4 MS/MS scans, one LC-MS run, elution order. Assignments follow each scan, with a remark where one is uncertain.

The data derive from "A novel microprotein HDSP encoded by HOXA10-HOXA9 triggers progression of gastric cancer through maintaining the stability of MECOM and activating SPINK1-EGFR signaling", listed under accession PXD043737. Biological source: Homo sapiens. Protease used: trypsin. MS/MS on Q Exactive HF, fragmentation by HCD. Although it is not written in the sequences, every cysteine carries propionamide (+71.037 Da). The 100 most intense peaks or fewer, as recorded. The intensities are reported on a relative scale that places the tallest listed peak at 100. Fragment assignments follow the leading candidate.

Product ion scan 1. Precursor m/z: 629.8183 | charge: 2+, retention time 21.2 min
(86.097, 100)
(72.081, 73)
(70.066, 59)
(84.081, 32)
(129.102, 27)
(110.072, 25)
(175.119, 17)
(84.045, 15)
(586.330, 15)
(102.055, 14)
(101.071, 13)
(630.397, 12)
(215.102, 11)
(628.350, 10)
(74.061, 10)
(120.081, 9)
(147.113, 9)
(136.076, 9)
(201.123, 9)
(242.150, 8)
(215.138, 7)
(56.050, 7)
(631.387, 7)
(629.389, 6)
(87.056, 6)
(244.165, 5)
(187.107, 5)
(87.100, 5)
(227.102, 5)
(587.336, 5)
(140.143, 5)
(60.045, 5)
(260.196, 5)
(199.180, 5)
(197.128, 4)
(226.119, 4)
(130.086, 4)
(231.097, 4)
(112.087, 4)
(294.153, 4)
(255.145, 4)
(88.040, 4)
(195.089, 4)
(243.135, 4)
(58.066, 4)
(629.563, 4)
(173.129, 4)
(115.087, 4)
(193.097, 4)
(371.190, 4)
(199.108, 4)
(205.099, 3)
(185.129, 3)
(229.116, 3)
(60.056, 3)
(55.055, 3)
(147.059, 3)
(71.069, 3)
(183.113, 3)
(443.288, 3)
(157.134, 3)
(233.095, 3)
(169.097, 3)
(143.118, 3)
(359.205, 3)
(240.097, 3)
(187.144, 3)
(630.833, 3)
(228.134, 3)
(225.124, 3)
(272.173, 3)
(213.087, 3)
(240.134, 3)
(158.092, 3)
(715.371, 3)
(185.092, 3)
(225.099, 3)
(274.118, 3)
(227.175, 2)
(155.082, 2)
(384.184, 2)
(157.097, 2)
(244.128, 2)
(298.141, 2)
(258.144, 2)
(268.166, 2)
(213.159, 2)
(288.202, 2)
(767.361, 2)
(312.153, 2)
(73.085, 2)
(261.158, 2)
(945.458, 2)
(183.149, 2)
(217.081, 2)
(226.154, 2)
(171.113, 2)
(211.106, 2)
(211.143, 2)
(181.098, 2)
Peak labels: none made
Peptide: no peptide assigned

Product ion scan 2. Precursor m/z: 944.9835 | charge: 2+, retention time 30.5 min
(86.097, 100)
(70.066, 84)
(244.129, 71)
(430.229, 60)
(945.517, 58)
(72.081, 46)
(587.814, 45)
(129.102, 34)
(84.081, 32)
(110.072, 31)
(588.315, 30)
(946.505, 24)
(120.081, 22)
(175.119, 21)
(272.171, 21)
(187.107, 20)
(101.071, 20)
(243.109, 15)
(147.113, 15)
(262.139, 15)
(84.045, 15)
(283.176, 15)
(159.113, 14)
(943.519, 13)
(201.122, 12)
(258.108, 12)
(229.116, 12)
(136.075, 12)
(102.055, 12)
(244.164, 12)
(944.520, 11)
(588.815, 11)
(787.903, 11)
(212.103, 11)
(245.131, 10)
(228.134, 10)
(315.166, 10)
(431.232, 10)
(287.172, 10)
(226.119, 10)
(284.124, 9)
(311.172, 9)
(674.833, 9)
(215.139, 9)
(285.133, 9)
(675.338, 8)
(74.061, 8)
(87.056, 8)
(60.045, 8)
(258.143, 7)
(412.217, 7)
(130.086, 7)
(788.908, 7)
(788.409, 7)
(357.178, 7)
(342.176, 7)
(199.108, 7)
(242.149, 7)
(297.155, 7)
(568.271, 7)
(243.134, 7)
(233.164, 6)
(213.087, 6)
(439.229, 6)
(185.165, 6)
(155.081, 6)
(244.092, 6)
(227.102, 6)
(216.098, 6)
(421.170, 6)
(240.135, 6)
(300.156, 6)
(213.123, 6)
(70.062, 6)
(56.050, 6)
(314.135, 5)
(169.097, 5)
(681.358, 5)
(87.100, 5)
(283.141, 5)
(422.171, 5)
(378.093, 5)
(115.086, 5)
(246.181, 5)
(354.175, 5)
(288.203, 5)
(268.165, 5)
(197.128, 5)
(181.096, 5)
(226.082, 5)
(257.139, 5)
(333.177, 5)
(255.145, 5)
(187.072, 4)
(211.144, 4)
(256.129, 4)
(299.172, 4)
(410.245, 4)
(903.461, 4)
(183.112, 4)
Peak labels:
* 60.05 = a1+
* 70.07 = imm. P
* 72.08 = imm. V
* 74.06 = imm. T
* 84.05 = imm. E-H2O
* 84.08 = imm. K-NH3
* 86.10 = imm. L/I
* 87.10 = imm. L/I iso1
* 101.07 = imm. Q
* 102.06 = imm. E
* 129.10 = y1-H2O+
* 130.09 = y1-NH3+
* 136.08 = imm. Y
* 147.11 = y1+
* 155.08 = int(PG)
* 159.11 = a2+
* 169.10 = b2-H2O+
* 183.11 = int(TV-H2O)
* 187.07 = int(AD)
* 187.11 = b2+
* 197.13 = int(VP)
* 201.12 = int(TV)
* 212.10 = int(PGG)
* 215.14 = int(IT)
* 226.12 = b3-H2O+
* 228.13 = int(VQ)
* 243.13 = int(EI)
* 244.13 = b3+
* 245.13 = b3+ iso1
* 258.11 = int(QE)
* 262.14 = y2+
* 268.17 = int(VPA)
* 283.14 = int(GAPG)
* 284.12 = int(PAD)
* 287.17 = a4+
* 297.16 = b4-H2O+
* 311.17 = int(PGGV)
* 315.17 = b4+
* 333.18 = y3+
* 342.18 = int(GGVQ)
* 357.18 = int(VQE)
* 412.22 = b5+
* 430.23 = y4+
* 431.23 = y4+ iso1
* 439.23 = int(PGGVQ)
* 568.27 = int(PGGVQE)
* 787.90 = y15++
* 788.41 = y15++ iso1
* 788.91 = y15++ iso2
Peptide: SVGAPGGVQEITYTVPADK (70%)

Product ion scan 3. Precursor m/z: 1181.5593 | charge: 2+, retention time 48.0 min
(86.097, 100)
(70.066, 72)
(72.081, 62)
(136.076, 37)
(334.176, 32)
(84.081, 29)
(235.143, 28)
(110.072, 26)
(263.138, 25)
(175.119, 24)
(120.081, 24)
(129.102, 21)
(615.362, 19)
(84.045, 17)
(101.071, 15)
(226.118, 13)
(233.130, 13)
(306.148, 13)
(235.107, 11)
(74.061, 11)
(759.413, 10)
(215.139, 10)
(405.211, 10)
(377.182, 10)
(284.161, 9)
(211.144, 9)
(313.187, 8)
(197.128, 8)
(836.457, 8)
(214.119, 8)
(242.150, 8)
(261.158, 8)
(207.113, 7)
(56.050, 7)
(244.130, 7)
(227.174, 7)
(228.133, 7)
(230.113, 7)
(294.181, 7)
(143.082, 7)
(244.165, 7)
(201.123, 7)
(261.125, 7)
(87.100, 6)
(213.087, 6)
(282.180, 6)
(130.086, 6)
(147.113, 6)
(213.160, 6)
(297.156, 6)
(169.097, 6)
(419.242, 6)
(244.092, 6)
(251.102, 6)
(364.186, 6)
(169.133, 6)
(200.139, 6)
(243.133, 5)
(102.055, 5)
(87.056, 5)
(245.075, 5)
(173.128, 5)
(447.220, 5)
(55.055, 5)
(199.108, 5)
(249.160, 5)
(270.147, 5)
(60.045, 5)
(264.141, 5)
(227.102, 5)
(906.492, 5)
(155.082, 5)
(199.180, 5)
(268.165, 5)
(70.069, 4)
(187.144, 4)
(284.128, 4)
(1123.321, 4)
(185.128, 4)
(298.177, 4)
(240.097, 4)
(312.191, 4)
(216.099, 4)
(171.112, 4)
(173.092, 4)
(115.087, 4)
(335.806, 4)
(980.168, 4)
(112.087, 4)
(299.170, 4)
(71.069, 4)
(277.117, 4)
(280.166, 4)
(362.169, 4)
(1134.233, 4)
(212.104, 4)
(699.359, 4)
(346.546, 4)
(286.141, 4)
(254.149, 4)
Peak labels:
* 60.05 = imm. S
* 70.07 = imm. P
* 71.07 = imm. P iso1
* 72.08 = imm. V
* 74.06 = imm. T
* 84.05 = imm. E-H2O
* 86.10 = imm. L/I
* 87.10 = imm. L/I iso1
* 102.06 = imm. E
* 112.09 = imm. R-NH3
* 115.09 = int(AA-CO)
* 120.08 = imm. F
* 136.08 = imm. Y
* 143.08 = int(AA)
* 155.08 = int(AT-H2O)
* 169.13 = int(PV-CO)
* 173.09 = int(AT)
* 175.12 = y1+
* 187.14 = int(LT-CO)
* 197.13 = int(PV)
* 207.11 = int(YA-CO)
* 213.16 = int(VL)
* 214.12 = int(AAA)
* 215.14 = int(LT)
* 226.12 = int(AAT-H2O)
* 235.11 = int(YA)
* 235.14 = a2+
* 244.13 = int(AAT)
* 245.08 = int(ED)
* 263.14 = b2+
* 264.14 = b2+ iso1
* 284.16 = int(SPV)
* 334.18 = b3+
* 377.18 = int(YAAA)
* 405.21 = b4+
* 419.24 = y3+
* 615.36 = y5+
* 759.41 = y7+
* 906.49 = y8+
Peptide: VYAAATEDMDCLTFGSPVLMR with an M+1 precursor (45%)

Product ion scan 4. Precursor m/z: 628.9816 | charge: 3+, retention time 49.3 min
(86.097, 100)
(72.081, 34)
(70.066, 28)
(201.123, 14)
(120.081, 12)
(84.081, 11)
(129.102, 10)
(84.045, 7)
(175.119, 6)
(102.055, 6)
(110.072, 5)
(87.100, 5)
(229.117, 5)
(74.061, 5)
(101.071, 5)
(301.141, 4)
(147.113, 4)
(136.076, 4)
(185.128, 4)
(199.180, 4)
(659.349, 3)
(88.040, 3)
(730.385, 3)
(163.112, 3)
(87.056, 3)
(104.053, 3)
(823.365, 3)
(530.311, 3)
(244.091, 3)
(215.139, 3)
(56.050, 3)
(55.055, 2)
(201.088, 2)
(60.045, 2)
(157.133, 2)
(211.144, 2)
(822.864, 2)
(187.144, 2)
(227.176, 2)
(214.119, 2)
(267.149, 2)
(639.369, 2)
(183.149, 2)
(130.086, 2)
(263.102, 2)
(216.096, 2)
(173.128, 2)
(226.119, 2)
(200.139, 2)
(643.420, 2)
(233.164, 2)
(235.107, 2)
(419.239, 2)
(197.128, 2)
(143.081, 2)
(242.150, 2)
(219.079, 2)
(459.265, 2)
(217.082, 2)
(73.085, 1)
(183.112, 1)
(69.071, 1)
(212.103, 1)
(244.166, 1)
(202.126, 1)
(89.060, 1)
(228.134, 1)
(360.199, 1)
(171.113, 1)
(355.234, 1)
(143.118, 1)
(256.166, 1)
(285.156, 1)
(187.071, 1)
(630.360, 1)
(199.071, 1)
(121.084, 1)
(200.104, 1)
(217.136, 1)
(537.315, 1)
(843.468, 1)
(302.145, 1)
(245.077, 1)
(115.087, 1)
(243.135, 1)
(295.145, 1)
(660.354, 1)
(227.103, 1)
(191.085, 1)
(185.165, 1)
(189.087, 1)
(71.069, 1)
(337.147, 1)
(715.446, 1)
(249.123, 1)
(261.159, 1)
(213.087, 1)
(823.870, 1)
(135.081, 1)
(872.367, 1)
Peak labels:
* 72.08 = imm. V
* 73.09 = imm. V iso1
* 84.05 = imm. E-H2O
* 86.10 = imm. L/I
* 87.06 = a1+
* 87.10 = imm. L/I iso1
* 88.04 = imm. D
* 102.06 = imm. E
* 115.09 = int(AA-CO)
* 143.08 = int(AA)
* 143.12 = int(VA-CO)
* 157.13 = int(AL-CO)
* 171.11 = int(VA)
* 175.12 = y1+
* 185.13 = int(AL)
* 187.07 = int(DA)
* 201.09 = int(AE)
* 214.12 = int(VN)
* 215.14 = int(EL-CO)
* 216.10 = a2+
* 217.08 = int(ED-CO)
* 243.14 = int(EL)
* 244.09 = b2+
* 245.08 = int(ED)
* 256.17 = int(ALA)
* 285.16 = int(AVN)
* 355.23 = int(VALA)
* 360.20 = y3+
* 459.27 = y4+
* 530.31 = y5+
* 659.35 = y6+
* 660.35 = y6+ iso1
* 730.39 = y7+
* 843.47 = y8+
* 872.37 = b8+
Peptide: NEEDAAELVALAQ(deam)AVNAR (90%)
Explained intensity: 52% | Bonds covered: 9 of 17 | Source protein: Ubiquitin-like modifier-activating enzyme 1 (UBA1, P22314) | Protein positions: 351-368